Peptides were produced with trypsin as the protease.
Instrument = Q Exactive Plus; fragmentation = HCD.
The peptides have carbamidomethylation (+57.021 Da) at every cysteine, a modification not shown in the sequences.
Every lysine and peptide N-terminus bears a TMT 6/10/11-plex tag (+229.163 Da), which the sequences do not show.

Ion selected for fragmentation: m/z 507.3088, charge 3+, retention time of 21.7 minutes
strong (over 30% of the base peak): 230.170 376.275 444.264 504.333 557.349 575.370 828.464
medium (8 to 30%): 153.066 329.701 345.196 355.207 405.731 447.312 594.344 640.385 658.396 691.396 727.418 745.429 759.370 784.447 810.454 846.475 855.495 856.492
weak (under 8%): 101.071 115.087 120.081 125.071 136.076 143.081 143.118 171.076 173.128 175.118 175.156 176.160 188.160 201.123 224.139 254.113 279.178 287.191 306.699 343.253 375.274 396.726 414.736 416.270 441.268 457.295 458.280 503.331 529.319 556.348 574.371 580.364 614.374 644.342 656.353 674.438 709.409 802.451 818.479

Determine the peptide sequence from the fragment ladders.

The precursor appears at m/z 507.3088 with charge 3+; its neutral mass is 1518.905 Da.

y series, read from the C-terminus, starting from water plus a proton (19.018):
y1 376.275: +357.257 = K(+229.16)
y2 447.312: +71.037 = A
y3 504.333: +57.021 = G
y4 575.370: +71.037 = A
y5 674.438: +99.068 = V
Final y -> MH+: 845.47 = an unassigned stretch

b ladder, starting at 1.007 for a proton, read from the N-terminus:
b1 345.196: +344.189 = D with the terminal +229.16
b2 444.264: +99.068 = V
b3 557.349: +113.085 = L/I
b4 658.396: +101.047 = T
b5 745.429: +87.033 = S
b6 846.475: +101.046 = T

Spectrum assigned to DVLTSTVAGAK (calc. 1518.902 Da). The mass differences alone cannot distinguish L from I.

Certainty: 99%
Peak annotations:
| m/z | ion |
|---|---|
| 376.28 | y1 |
| 447.31 | y2 |
| 504.33 | y3 |
| 575.37 | y4 |
| 674.44 | y5 |
| 345.20 | b1 |
| 444.26 | b2 |
| 557.35 | b3 |
| 658.40 | b4 |
| 745.43 | b5 |
| 846.48 | b6 |
| 640.39 | b4-H2O |
| 727.42 | b5-H2O |
| 828.46 | b6-H2O |
| 416.27 | a2 |
| 818.48 | a6 |
| 173.13 | internal TV-CO |
| 201.12 | internal TV |
| 230.17 | intact tag |